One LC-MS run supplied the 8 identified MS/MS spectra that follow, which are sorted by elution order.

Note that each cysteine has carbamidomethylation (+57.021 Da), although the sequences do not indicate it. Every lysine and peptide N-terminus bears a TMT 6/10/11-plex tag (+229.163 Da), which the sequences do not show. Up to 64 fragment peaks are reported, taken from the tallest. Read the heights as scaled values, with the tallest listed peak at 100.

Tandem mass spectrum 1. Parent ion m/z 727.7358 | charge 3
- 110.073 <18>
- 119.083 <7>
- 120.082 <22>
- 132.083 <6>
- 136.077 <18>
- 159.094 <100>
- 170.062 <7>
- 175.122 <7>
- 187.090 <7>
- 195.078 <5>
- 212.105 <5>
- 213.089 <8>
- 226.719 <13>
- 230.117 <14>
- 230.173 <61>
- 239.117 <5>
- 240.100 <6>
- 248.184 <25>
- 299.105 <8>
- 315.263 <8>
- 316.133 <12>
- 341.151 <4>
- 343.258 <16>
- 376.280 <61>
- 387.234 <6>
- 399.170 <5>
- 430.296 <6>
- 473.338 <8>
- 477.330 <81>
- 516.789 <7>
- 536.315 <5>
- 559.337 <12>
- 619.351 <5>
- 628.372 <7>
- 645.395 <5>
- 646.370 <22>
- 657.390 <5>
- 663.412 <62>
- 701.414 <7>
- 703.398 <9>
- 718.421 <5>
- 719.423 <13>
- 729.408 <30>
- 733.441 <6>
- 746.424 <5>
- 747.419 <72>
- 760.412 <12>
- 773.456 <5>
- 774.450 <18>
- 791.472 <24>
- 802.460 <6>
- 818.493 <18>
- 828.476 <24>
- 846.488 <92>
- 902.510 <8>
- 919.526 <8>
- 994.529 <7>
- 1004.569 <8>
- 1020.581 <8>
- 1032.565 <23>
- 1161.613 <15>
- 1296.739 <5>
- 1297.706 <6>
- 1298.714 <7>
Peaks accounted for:
m/z 376.28: y1 +K
m/z 477.33: y2 +T
m/z 663.41: y3 +W
m/z 791.47: y4 +Q
m/z 919.53: y5 +Q
m/z 1020.58: y6 +T
m/z 343.26: b1 +I
m/z 430.30: b2 +S
m/z 559.34: b3 +E
m/z 646.37: b4 +S
m/z 747.42: b5 +T
m/z 846.49: b6 +V
m/z 1032.57: b7 +W
m/z 1161.61: b8 +E
m/z 645.40: y3-18
m/z 773.46: y4-18
m/z 774.45: y4-17
m/z 387.23: y4-18^2
m/z 902.51: y5-17
m/z 729.41: b5-18
m/z 828.48: b6-18
m/z 315.26: a1
m/z 719.42: a5
m/z 818.49: a6
m/z 1004.57: a7
m/z 212.11: int TQ-18
m/z 230.12: int TQ
m/z 316.13: int WE
m/z 159.09: imm W
m/z 230.17: cleaved tag
Suggested sequence: ISESTVWETQQWTK [confident, 99%]
Elemental formula: C93[13C]8H155N21[15N]2O30
Monoisotopic mass: 2180.1519 Da
Error: +15.4 ppm
Precursor neutral mass: 2180.186 Da

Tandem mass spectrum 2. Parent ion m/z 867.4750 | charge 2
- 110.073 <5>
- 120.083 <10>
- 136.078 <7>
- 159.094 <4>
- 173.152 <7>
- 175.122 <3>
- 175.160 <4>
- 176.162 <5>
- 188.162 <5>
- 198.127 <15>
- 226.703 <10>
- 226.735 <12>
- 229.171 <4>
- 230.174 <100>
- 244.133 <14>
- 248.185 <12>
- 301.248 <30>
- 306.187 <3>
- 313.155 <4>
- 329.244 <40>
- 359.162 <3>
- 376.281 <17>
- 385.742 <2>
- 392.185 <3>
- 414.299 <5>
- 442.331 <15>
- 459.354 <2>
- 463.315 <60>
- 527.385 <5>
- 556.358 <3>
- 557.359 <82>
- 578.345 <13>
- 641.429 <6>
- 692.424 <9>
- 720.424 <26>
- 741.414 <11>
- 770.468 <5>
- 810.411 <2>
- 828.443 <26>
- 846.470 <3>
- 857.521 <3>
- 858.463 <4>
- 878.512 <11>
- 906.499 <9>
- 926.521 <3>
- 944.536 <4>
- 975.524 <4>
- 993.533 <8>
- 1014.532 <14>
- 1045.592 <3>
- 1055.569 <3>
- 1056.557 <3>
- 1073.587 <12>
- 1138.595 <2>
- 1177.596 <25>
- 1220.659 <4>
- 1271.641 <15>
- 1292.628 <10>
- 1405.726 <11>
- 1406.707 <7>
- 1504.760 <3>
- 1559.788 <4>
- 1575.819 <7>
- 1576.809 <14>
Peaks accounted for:
m/z 376.28: y1 +K
m/z 463.32: y2 +S
m/z 578.35: y3 +D
m/z 741.41: y4 +Y
m/z 828.44: y5 +S
m/z 1014.53: y6 +W
m/z 1177.60: y7 +Y
m/z 1292.63: y8 +D
m/z 1405.73: y9 +L
m/z 329.24: b1 +V
m/z 442.33: b2 +L
m/z 557.36: b3 +D
m/z 720.42: b4 +Y
m/z 906.50: b5 +W
m/z 993.53: b6 +S
m/z 1271.64: b8 +YD
m/z 975.52: b6-18
m/z 1138.60: b7-18
m/z 301.25: a1
m/z 692.42: a4
m/z 878.51: a5
m/z 858.46: precursor-18^2
m/z 392.19: int LDY
m/z 136.08: imm Y
m/z 159.09: imm W
m/z 230.17: cleaved tag
m/z 1406.71: y9 iso1
Suggested sequence: VLDYWSYDSK [confident, 99%]
Elemental formula: C76[13C]8H122N14[15N]2O23
Monoisotopic mass: 1732.9078 Da
Error: +15.9 ppm
Precursor neutral mass: 1732.935 Da

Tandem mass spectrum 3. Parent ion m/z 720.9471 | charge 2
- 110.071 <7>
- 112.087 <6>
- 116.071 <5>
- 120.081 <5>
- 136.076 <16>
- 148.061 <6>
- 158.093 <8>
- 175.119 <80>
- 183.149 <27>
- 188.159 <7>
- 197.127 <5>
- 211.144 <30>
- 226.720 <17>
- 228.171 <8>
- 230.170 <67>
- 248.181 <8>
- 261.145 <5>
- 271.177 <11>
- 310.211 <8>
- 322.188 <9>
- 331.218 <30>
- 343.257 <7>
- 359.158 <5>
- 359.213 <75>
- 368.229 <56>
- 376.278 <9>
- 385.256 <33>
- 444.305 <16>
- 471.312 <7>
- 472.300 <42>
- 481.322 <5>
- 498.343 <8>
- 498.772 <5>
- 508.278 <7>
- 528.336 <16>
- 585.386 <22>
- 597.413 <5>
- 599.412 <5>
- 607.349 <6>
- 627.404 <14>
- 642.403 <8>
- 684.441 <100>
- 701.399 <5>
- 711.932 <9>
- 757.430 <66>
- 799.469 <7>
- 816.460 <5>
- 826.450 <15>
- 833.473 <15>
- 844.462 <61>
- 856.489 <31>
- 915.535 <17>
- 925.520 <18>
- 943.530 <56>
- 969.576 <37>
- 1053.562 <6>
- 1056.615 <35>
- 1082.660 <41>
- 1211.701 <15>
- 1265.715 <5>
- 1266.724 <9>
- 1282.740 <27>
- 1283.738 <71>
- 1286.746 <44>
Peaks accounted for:
m/z 175.12: y1 +R
m/z 385.26: y3 +PL
m/z 498.34: y4 +I
m/z 597.41: y5 +V
m/z 684.44: y6 +S
m/z 799.47: y7 +D
m/z 856.49: y8 +G
m/z 969.58: y9 +L
m/z 1082.66: y10 +I
m/z 359.21: b1 +E
m/z 472.30: b2 +I
m/z 585.39: b3 +L
m/z 642.40: b4 +G
m/z 757.43: b5 +D
m/z 844.46: b6 +S
m/z 943.53: b7 +V
m/z 1056.62: b8 +I
m/z 158.09: y1-17
m/z 271.18: y2-17
m/z 368.23: y3-17
m/z 826.45: b6-18
m/z 925.52: b7-18
m/z 331.22: a1
m/z 444.31: a2
m/z 816.46: a6
m/z 915.54: a7
m/z 711.93: precursor-18^2
m/z 183.15: int IP-28
m/z 211.14: int IP
m/z 310.21: int VIP
m/z 359.16: int GDSV
m/z 112.09: imm R-17
m/z 230.17: cleaved tag
Suggested sequence: EILGDSVIPLR [confident, 99%]
Elemental formula: C62[13C]4H114N15[15N]O19
Monoisotopic mass: 1439.8551 Da
Error: +17.0 ppm
Precursor neutral mass: 1439.880 Da

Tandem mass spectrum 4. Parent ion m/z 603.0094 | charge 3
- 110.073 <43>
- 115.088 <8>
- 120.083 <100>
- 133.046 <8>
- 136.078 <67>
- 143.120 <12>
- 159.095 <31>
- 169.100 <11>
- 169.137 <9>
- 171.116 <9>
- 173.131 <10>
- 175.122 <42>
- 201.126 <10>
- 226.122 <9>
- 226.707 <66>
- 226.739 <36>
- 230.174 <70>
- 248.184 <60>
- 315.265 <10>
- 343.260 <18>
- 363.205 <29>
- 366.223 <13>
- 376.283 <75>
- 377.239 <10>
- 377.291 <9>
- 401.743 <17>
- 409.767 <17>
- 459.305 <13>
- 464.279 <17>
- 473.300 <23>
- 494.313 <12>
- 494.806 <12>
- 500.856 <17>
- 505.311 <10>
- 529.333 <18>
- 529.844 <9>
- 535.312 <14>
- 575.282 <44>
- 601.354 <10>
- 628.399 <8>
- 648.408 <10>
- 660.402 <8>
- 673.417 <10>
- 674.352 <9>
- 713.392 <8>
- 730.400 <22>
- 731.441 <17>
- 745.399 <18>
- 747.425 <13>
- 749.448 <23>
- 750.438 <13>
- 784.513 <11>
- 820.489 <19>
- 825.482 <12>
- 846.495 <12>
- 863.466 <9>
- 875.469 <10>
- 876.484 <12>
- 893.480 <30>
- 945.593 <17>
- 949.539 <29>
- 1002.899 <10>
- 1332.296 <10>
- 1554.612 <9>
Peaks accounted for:
m/z 175.12: y1 +R
m/z 363.21: y3 +ST
m/z 575.28: y5 +PD
m/z 674.35: y6 +V
m/z 745.40: y7 +A
m/z 377.24: b1 +F
m/z 535.31: b3 +TG
m/z 648.41: b4 +I
m/z 749.45: b5 +T
m/z 820.49: b6 +A
m/z 949.54: b7 +E
m/z 731.44: b5-18
m/z 120.08: imm F
m/z 230.17: cleaved tag
m/z 750.44: b5 iso1
Suggested sequence: FTGITAELAVPDSTR [confident, 99%]
Elemental formula: C77[13C]4H132N19[15N]O26
Monoisotopic mass: 1805.9726 Da
Error: +18.7 ppm
Precursor neutral mass: 1806.006 Da

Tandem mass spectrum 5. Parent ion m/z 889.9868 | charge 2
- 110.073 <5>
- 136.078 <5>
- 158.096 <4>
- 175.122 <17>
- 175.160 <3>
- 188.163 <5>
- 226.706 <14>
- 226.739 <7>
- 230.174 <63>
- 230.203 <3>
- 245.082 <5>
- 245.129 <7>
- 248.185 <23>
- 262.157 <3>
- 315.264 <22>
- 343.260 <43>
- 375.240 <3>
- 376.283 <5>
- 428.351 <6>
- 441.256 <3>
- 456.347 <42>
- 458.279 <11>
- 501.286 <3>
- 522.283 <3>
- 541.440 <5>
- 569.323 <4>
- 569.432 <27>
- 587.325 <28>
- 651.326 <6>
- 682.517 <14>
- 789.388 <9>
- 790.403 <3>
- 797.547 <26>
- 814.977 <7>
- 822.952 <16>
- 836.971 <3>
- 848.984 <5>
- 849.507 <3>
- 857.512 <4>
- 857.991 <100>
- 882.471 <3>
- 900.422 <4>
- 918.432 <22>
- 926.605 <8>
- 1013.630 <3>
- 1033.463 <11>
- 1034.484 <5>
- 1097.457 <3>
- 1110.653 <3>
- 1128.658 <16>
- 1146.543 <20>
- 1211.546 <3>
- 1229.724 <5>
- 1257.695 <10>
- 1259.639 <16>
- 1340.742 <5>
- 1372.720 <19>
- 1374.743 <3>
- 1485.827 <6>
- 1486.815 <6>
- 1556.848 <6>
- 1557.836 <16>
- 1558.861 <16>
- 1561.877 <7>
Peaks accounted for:
m/z 175.12: y1 +R
m/z 262.16: y2 +S
m/z 375.24: y3 +L
m/z 522.28: y4 +M(+15.99)
m/z 651.33: y5 +E
m/z 1097.46: y9
m/z 343.26: b1 +L
m/z 456.35: b2 +L
m/z 569.43: b3 +I
m/z 682.52: b4 +L
m/z 797.55: b5 +D
m/z 926.61: b6 +E
m/z 1013.63: b7 +S
m/z 1128.66: b8 +D
m/z 1257.70: b9 +E
m/z 158.10: y1-17
m/z 245.13: y2-17
m/z 458.28: y4-64
m/z 587.33: y5-64
m/z 789.39: y7-64
m/z 918.43: y8-64
m/z 1033.46: y9-64
m/z 1146.54: y10-64
m/z 1259.64: y11-64
m/z 1372.72: y12-64
m/z 1110.65: b8-18
m/z 1340.74: b10-64
m/z 315.26: a1
m/z 428.35: a2
m/z 541.44: a3
m/z 857.99: precursor-64^2
m/z 230.17: cleaved tag
m/z 790.40: y7-64 iso1
m/z 1034.48: y9-64 iso1
Suggested sequence: LLILDESDEM(+15.99)LSR [confident, 99%]
Elemental formula: C73[13C]4H132N17[15N]O27S
Monoisotopic mass: 1777.9335 Da
Error: +14.4 ppm
Precursor neutral mass: 1777.959 Da

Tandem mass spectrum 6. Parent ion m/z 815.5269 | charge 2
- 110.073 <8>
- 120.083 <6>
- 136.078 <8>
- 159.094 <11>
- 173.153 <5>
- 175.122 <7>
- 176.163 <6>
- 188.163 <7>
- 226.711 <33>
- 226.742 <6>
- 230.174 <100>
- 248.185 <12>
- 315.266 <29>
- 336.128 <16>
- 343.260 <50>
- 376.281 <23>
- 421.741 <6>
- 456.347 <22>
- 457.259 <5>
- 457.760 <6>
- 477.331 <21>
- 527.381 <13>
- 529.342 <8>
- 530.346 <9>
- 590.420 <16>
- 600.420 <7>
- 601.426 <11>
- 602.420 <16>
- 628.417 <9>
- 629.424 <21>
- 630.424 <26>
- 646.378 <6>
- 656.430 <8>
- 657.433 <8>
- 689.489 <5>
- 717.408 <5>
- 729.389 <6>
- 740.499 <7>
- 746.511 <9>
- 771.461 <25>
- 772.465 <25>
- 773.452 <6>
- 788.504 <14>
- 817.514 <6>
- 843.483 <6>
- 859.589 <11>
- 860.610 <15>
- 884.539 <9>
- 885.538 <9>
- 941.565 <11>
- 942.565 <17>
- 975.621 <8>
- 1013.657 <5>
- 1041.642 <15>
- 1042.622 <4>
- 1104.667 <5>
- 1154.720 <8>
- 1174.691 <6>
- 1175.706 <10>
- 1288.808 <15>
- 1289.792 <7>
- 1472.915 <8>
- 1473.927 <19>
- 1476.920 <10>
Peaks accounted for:
m/z 376.28: y1 +K
m/z 477.33: y2 +T
m/z 590.42: y3 +I
m/z 689.49: y4 +V
m/z 746.51: y5 +G
m/z 859.59: y6 +L
m/z 343.26: b1 +I
m/z 456.35: b2 +I
m/z 527.38: b3 +A
m/z 656.43: b4 +E
m/z 771.46: b5 +D
m/z 884.54: b6 +L
m/z 941.57: b7 +G
m/z 315.27: a1
m/z 230.17: cleaved tag
m/z 885.54: b6 iso1
Suggested sequence: IIAEDLGVITK [confident, 99%]
Elemental formula: C69[13C]8H134N14[15N]2O21
Monoisotopic mass: 1629.0119 Da
Error: +16.8 ppm
Precursor neutral mass: 1629.039 Da

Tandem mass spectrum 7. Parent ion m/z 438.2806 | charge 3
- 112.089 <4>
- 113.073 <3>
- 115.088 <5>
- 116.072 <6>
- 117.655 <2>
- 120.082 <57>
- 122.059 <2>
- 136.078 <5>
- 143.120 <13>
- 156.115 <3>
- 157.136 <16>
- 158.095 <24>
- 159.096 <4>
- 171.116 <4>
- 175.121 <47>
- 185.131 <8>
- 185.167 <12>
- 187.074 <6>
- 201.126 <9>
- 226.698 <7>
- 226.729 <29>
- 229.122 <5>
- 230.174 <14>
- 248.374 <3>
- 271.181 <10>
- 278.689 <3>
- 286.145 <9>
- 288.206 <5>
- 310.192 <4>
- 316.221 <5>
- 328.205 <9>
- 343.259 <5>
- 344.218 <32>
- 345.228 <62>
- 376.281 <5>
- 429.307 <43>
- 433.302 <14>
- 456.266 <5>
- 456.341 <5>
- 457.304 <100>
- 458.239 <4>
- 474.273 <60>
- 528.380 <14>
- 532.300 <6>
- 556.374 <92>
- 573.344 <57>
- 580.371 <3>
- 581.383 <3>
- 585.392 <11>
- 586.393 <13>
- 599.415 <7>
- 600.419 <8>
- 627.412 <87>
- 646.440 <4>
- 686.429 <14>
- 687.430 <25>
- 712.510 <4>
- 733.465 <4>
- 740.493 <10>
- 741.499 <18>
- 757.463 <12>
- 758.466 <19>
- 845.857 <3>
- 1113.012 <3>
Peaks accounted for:
m/z 175.12: y1 +R
m/z 288.21: y2 +L
m/z 345.23: y3 +G
m/z 474.27: y4 +E
m/z 573.34: y5 +V
m/z 686.43: y6 +L
m/z 757.46: y7 +A
m/z 344.22: b2 +GG
m/z 457.30: b3 +L
m/z 556.37: b4 +V
m/z 627.41: b5 +A
m/z 740.49: b6 +L
m/z 158.10: y1-17
m/z 271.18: y2-17
m/z 328.21: y3-17
m/z 456.27: y4-18
m/z 316.22: a2
m/z 429.31: a3
m/z 528.38: a4
m/z 599.42: a5
m/z 712.51: a6
m/z 143.12: int GL-28
m/z 157.14: int AL-28
m/z 171.12: int GL
m/z 185.13: int AL
m/z 187.07: int EG
m/z 201.13: int VE-28
m/z 229.12: int VE
m/z 286.15: int VEG
m/z 112.09: imm R-17
m/z 230.17: cleaved tag
m/z 159.10: y1-17 iso1
Suggested sequence: GGLVALVEGLR [confident, 99%]
Elemental formula: C56[13C]4H106N15[15N]O16
Monoisotopic mass: 1311.8077 Da
Error: +9.3 ppm
Precursor neutral mass: 1311.820 Da

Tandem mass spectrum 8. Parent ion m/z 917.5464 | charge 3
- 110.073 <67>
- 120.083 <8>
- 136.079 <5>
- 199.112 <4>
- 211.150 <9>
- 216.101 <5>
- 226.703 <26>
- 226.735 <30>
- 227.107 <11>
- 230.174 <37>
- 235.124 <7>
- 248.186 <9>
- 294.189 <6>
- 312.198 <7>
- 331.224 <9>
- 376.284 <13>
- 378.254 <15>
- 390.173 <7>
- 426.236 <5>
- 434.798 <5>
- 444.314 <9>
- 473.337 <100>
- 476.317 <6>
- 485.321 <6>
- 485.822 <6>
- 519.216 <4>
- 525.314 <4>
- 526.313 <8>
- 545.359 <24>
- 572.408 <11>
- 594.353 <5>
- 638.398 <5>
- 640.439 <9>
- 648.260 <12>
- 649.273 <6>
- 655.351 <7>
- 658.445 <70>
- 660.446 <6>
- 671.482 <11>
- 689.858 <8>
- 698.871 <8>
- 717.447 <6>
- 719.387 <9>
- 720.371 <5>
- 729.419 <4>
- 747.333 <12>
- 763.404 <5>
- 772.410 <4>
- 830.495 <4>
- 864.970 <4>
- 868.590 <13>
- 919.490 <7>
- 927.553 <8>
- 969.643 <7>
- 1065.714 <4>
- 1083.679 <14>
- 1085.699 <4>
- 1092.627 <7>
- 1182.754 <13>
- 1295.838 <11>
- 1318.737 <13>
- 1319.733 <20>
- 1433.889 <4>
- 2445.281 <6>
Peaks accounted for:
m/z 376.28: y1 +K
m/z 473.34: y2 +P
m/z 572.41: y3 +V
m/z 671.48: y4 +V
m/z 1092.63: y7 +YEE
m/z 1318.74: y9 +PE
m/z 331.22: b1 +T
m/z 444.31: b2 +L
m/z 545.36: b3 +T
m/z 658.45: b4 +I
m/z 868.59: b6 +PI
m/z 969.64: b7 +T
m/z 1083.68: b8 +N
m/z 1182.75: b9 +V
m/z 1295.84: b10 +I
m/z 719.39: y10-18^2
m/z 640.44: b4-18
m/z 199.11: int PE-28
m/z 211.15: int IP
m/z 216.10: int TN
m/z 227.11: int PE
m/z 235.12: int HP
m/z 294.19: int TIP-18
m/z 312.20: int TIP
m/z 390.17: int PEY
m/z 519.22: int PEYE
m/z 525.31: int PITNV
m/z 638.40: int PITNVI
m/z 648.26: int PEYEE
m/z 747.33: int PEYEEV
m/z 110.07: imm H
m/z 136.08: imm Y
m/z 230.17: cleaved tag
m/z 649.27: int PEYEE iso1
m/z 1319.73: y9 iso1
Suggested sequence: TLTIPITNVIHPEYEEVVPK [confident, 99%]
Elemental formula: C122[13C]8H210N26[15N]2O36
Monoisotopic mass: 2749.5672 Da
Error: +18.2 ppm
Precursor neutral mass: 2749.617 Da

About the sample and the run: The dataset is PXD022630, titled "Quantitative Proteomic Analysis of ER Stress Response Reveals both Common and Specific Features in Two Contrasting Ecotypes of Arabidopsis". Species: Arabidopsis thaliana. The sample: material: whole seedlings. Protease used: trypsin. Note that the data were acquired on Q Exactive with HCD fragmentation.